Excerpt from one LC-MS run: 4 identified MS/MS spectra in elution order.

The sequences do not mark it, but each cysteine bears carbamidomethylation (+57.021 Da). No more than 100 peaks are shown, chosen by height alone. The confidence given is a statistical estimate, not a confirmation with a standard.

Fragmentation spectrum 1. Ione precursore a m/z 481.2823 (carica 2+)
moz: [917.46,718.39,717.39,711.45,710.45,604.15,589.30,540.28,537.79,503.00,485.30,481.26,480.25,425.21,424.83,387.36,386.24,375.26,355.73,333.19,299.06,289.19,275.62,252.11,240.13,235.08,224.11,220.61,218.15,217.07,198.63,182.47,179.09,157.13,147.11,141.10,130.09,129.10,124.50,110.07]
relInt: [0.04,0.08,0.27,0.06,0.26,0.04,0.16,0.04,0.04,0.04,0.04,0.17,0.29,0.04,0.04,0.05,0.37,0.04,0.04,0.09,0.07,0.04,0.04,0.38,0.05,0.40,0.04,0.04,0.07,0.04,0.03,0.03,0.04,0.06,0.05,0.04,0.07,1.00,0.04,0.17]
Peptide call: NHPKVPAAK - firm
Peak assignments: 147.11 is y1, 218.15 is y2, 289.19 is y3, 386.24 is y4, 710.45 is y7, 355.73 is y7++, 252.11 is b2, 129.10 is y1-H2O, 130.09 is y1-NH3, 235.08 is b2-NH3, 224.11 is a2, 240.13 is PAA internal, 110.07 is imm. H

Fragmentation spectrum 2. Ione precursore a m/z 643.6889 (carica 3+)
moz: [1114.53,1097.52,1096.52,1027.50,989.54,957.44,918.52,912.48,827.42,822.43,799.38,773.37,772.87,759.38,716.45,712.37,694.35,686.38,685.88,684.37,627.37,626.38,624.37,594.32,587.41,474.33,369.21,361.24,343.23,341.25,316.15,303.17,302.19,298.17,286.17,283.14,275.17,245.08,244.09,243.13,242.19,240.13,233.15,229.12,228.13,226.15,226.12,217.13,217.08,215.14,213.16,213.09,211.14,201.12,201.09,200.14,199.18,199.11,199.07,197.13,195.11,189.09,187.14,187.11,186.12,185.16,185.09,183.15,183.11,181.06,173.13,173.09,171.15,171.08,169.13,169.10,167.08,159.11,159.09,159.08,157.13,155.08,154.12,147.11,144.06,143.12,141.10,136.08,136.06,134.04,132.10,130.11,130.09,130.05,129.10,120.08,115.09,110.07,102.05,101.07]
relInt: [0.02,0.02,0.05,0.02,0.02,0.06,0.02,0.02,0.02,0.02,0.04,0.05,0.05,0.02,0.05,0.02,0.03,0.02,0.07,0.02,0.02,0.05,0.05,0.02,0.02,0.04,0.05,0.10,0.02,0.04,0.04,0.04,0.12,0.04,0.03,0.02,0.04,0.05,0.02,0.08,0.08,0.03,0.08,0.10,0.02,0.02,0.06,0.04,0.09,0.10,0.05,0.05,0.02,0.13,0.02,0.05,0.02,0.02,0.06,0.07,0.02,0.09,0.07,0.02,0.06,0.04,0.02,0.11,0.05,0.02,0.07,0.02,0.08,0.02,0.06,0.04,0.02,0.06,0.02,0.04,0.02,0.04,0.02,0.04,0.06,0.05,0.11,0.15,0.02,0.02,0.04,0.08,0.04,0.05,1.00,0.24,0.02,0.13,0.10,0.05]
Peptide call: DTGNKPVSLDSVELIKTL - firm
Peak assignments: 132.10 is y1, 233.15 is y2, 361.24 is y3, 474.33 is y4, 587.41 is y5, 716.45 is y6, 217.08 is b2, 712.37 is b7, 799.38 is b8, 912.48 is b9, 1027.50 is b10, 1114.53 is b11, 215.14 is y2-H2O, 343.23 is y3-H2O, 199.07 is b2-H2O, 694.35 is b7-H2O, 1096.52 is b11-H2O, 189.09 is a2, 102.05 is imm. E, 1097.52 is b11-H2O isotope

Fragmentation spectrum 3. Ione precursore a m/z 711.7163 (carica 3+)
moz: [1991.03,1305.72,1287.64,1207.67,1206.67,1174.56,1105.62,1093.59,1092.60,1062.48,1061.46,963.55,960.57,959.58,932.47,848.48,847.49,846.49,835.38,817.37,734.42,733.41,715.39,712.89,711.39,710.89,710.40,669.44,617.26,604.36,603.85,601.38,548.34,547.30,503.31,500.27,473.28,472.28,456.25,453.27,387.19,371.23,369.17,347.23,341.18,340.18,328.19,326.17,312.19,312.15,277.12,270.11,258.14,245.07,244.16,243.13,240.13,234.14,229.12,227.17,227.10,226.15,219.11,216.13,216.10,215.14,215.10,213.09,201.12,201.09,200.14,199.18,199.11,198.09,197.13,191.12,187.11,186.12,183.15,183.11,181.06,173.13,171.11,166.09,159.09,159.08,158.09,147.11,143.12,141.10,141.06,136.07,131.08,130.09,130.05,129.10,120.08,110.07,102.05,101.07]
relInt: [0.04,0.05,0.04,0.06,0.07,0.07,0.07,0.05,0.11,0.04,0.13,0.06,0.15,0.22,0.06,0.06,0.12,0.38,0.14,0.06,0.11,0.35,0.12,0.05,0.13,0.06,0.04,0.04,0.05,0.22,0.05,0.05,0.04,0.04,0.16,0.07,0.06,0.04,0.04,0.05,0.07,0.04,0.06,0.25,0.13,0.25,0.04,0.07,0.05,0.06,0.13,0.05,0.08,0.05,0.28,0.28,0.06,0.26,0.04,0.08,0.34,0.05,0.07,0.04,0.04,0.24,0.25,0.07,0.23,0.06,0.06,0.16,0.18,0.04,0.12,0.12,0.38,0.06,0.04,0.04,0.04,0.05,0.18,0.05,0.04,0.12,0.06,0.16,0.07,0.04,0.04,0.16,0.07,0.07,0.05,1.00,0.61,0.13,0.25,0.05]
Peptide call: FAEGTEVTPELLLETGVISK - firm
Peak assignments: 147.11 is y1, 234.14 is y2, 347.23 is y3, 503.31 is y5, 604.36 is y6, 733.41 is y7, 846.49 is y8, 959.58 is y9, 219.11 is b2, 835.38 is b8, 1061.46 is b10, 1174.56 is b11, 1287.64 is b12, 129.10 is y1-H2O, 130.09 is y1-NH3, 216.13 is y2-H2O, 215.14 is y4-NH3++, 715.39 is y7-H2O, 617.26 is b6-H2O, 817.37 is b8-H2O, 191.12 is a2, 240.13 is TGV-H2O internal, 258.14 is TGV internal, 340.18 is PEL internal, 387.19 is GTEV internal, 453.27 is PELL internal, 102.05 is imm. E, 120.08 is imm. F, 847.49 is y8 isotope, 960.57 is y9 isotope

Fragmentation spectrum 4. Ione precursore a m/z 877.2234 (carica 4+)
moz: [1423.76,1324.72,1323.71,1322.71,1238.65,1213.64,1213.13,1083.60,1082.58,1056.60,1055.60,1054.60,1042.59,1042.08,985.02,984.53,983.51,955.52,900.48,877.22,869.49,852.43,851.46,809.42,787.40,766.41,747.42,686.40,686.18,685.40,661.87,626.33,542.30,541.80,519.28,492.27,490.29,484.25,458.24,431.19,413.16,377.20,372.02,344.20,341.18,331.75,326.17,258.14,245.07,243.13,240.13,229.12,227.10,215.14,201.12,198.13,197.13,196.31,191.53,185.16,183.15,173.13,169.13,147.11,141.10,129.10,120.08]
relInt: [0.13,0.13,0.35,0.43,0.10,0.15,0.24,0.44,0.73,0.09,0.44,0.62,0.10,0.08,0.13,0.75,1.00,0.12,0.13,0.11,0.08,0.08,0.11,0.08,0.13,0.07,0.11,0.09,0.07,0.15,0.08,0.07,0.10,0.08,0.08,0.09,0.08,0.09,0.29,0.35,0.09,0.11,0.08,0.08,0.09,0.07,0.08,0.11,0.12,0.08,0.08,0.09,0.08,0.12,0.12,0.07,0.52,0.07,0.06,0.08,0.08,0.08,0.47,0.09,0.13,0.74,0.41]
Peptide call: ISGVRTAPSNVPVFNPAFDITPHDLISGIITEK - good
Peak assignments: 147.11 is y1, 377.20 is y3, 490.29 is y4, 747.42 is y7, 1322.71 is y12, 661.87 is y12++, 1423.76 is y13, 201.12 is b2, 258.14 is b3, 685.40 is b7, 869.49 is b9, 983.51 is b10, 492.27 is b10++, 1082.58 is b11, 541.80 is b11++, 129.10 is y1-H2O, 240.13 is b3-H2O, 851.46 is b9-H2O, 173.13 is a2, 955.52 is a10, 1054.60 is a11, 877.22 is p++++, 169.13 is VP-CO internal, 197.13 is VP internal, 215.14 is IT internal, 229.12 is DI internal, 344.20 is PVF internal, 431.19 is PAFD internal, 458.24 is PVFN internal, 120.08 is imm. F, 198.13 is VP internal isotope, 542.30 is b11++ isotope, 686.40 is b7 isotope, 1055.60 is a11 isotope, 1056.60 is a11 2nd isotope, 1323.71 is y12 isotope, 1324.72 is y12 2nd isotope

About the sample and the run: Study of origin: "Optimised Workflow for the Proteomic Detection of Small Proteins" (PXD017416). The sample was prepared from Bacillus subtilis subsp. subtilis str. 168. Conditions of this sample: strain: 168 trp+; material: cells (intracellular proteins); extract: Lys-C digest; method: Q Exactive, HCD. Fragmentation method: HCD.